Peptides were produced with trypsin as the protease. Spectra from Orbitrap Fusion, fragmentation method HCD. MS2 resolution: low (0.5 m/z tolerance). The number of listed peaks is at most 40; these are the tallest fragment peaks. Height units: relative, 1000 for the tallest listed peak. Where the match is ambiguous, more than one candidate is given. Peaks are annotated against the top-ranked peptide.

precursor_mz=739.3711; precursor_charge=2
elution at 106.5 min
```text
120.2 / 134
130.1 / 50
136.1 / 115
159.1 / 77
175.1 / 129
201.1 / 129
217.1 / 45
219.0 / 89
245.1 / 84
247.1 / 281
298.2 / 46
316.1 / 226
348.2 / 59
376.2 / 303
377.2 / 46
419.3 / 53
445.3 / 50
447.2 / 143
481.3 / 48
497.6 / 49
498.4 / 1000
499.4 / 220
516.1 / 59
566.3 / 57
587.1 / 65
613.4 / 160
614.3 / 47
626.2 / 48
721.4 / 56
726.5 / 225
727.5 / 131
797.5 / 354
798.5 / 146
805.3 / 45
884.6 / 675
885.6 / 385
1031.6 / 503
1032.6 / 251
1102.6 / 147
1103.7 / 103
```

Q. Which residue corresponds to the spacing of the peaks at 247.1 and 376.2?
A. The residue matching the gap of 129.1 is glutamate (E), residue mass 129.0.

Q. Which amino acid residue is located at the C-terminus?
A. It is arginine (R).

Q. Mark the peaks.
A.
y(1)+	175.1
y(4)+	498.4
y(5)+	613.4
y(6)+	726.5
y(7)+	797.5
y(8)+	884.6
y(9)+	1031.6
y(10)+	1102.6
b(2)+	247.1
b(3)+	376.2
b(4)+	447.2
y(4)-NH3+	481.3
a(2)+	219.0
a(3)+	348.2
a(4)+	419.3
a(5)+	566.3
F immonium	120.2
b(3)+ 13C	377.2
y(4)+ 13C	499.4
y(5)+ 13C	614.3
y(6)+ 13C	727.5
y(7)+ 13C	798.5
y(8)+ 13C	885.6
y(9)+ 13C	1032.6
y(10)+ 13C	1103.7

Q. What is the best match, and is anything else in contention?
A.
  MDEAFSALDPLIR | high

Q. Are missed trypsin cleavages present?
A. Missed cleavages: none.

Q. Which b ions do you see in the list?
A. b2, b3 and b4.

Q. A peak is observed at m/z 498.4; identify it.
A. At m/z 498.4: y(4)+, corresponding to the last 4 residues (PLIR), charge 1+.

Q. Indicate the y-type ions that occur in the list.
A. y1, y4, y5, y6, y7, y8, y9 and y10.